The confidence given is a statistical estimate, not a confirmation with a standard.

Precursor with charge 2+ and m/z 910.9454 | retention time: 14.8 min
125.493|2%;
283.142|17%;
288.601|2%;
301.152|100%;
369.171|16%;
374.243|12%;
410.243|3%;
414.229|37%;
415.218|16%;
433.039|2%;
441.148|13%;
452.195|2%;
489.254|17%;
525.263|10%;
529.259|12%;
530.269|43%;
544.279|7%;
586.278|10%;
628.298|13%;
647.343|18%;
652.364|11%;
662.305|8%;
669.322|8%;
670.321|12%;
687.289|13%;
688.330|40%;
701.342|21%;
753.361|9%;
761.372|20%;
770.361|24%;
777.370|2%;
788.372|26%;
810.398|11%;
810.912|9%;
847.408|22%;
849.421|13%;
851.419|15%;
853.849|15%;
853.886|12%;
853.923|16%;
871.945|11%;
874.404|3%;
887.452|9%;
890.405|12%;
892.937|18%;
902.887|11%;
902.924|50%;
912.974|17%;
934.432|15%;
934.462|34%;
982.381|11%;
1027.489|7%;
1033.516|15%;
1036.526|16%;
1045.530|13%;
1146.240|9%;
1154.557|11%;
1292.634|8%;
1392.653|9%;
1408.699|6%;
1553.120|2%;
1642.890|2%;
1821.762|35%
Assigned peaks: 283.142: b3-H2O; 301.152: b3; 374.243: y3; 414.229: b4; 415.218: internal-SVLD; 529.259: b5; 586.278: b6; 647.343: y6; 669.322: b7-H2O; 770.361: b8-H2O; 788.372: b8; 810.398: y16++; 847.408: y8; 853.923: y17++; 887.452: b9; 934.462: y9; 1027.489: b11-H2O; 1033.516: y10; 1045.530: b11; 1292.634: y13
ID: NSVLDGTTVSAESADLNK
Conf.: very high
Molecular formula: C74H125N21O32
Mass error: -2.0 ppm
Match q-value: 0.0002
Protein match: Outer membrane autotransporter barrel domain protein (Amuc_0687, B2UPY9)
Location: 298-315
Taxon: Akkermansia muciniphila
Termini: one end was not made by the enzyme

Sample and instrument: The material is from Akkermansia muciniphila ATCC BAA-835. The proteins were cleaved with trypsin. The instrument in this experiment was timsTOF Pro.